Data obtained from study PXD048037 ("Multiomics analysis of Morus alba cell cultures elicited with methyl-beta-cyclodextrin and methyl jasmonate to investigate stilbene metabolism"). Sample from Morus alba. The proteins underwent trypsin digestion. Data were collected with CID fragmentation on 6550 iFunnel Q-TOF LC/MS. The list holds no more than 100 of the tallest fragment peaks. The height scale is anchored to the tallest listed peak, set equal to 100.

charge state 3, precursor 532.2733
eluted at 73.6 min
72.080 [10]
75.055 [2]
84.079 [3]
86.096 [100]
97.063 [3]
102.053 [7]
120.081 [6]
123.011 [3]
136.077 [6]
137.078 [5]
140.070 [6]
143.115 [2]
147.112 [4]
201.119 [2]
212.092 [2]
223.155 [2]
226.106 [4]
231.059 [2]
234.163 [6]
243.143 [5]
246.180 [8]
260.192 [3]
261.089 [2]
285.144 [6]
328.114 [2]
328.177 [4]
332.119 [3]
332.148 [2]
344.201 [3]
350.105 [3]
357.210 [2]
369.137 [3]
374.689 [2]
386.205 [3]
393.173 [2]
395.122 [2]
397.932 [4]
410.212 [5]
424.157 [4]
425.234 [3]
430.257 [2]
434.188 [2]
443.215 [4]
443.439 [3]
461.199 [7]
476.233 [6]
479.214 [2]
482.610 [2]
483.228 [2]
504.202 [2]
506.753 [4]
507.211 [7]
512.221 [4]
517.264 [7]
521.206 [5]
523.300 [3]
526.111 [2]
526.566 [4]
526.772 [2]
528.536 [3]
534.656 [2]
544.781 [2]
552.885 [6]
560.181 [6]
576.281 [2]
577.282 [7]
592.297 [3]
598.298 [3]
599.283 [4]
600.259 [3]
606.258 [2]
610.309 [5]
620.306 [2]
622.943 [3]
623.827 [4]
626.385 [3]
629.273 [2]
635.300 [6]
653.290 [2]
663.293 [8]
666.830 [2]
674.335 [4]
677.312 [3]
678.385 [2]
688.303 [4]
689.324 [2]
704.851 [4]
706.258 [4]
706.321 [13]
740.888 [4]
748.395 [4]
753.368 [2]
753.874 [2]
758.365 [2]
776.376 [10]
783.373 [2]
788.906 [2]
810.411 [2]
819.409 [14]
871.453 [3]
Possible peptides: {"YDDIVGILETDDVK": "probable"}
Modified residues: none | Formula: C70H111N15O27 | Theoretical neutral mass: 1593.7774 Da | Error: +13.0 ppm | Intensity explained: 48% | Cleavages seen: 8 of 13 | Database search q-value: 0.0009 | Neutral mass: 1593.798 Da
Peak annotations: y1 (147.112); y2 (246.180); y4 (476.233); y5 (577.282); y6 (706.321); y7 (819.409); y7++ (410.212); b4 (507.211); b6 (663.293); b7 (776.376); y6-H2O (688.303); b2-H2O (261.089); b7-H2O (758.365); b8-H2O (871.453); a4 (479.214); a6 (635.300); int. DD (231.059); int. DDIV (443.215); imm V (72.080); imm K-NH3 (84.079); imm L/I (86.096); imm E (102.053); imm Y (136.077)